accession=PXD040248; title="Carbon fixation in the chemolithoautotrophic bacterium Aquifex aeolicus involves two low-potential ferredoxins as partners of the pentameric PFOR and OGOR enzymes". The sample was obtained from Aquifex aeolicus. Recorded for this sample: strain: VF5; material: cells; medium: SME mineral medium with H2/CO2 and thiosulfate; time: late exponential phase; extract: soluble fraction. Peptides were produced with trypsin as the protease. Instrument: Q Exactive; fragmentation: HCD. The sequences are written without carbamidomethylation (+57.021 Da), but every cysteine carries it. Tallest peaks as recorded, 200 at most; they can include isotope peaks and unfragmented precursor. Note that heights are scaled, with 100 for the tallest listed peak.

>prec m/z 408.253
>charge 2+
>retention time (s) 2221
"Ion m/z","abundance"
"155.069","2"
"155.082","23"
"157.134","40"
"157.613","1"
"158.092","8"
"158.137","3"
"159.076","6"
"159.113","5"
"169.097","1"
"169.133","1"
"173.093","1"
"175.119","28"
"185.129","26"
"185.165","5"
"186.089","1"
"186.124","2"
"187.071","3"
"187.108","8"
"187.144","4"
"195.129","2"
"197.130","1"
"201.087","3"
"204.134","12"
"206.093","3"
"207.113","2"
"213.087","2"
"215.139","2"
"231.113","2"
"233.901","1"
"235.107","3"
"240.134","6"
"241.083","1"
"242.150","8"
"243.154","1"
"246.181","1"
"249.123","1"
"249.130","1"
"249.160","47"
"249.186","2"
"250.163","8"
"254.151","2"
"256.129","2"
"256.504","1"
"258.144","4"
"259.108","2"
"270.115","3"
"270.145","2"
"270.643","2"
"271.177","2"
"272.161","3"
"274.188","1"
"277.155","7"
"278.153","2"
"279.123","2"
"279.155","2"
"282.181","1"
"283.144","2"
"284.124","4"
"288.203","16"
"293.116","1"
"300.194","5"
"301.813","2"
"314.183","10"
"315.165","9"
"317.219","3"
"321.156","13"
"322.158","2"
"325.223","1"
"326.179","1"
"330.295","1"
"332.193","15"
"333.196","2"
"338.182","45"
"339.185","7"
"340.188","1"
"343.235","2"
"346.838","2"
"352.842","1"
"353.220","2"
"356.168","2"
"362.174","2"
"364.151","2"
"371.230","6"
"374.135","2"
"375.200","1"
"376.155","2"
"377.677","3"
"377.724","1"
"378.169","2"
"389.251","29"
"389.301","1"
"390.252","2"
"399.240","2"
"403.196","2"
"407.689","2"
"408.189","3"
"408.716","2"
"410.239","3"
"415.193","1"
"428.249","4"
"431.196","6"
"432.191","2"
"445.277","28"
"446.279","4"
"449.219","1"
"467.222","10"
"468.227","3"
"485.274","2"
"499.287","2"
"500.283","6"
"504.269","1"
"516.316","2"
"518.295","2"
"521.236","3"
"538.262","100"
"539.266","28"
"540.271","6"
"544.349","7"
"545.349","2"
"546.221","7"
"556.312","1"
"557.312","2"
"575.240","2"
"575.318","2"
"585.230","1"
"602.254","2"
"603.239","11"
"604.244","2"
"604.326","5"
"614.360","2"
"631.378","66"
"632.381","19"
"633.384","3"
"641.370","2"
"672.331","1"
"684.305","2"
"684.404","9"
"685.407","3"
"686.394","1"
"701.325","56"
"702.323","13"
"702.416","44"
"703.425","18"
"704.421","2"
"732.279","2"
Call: IASVLQGK 99%
PTMs: none; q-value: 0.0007; Protein: Alanine--tRNA ligase (alaS, O67323); Measured neutral mass: 814.491 Da
Marked peaks: 157.134 [a2] | 158.137 [a2 13C] | 185.129 [b2] | 186.124 [y2-H2O] | 187.108 [y2-NH3] | 204.134 [y2] | 240.134 [int(ASV-H2O)] | 254.151 [b3-H2O] | 258.144 [int(ASV)] | 272.161 [b3] | 282.181 [int(SVL-H2O)] | 300.194 [int(SVL)] | 314.183 [y3-H2O] | 315.165 [y3-NH3] | 332.193 [y3] | 333.196 [y3 13C] | 343.235 [a4] | 353.220 [b4-H2O] | 371.230 [b4] | 428.249 [y4-NH3] | 445.277 [y4] | 446.279 [y4 13C] | 544.349 [y5] | 545.349 [y5 13C] | 631.378 [y6] | 632.381 [y6 13C] | 633.384 [y6 13C2] | 684.404 [y7-H2O] | 685.407 [y7-H2O 13C] | 702.416 [y7] | 703.425 [y7 13C]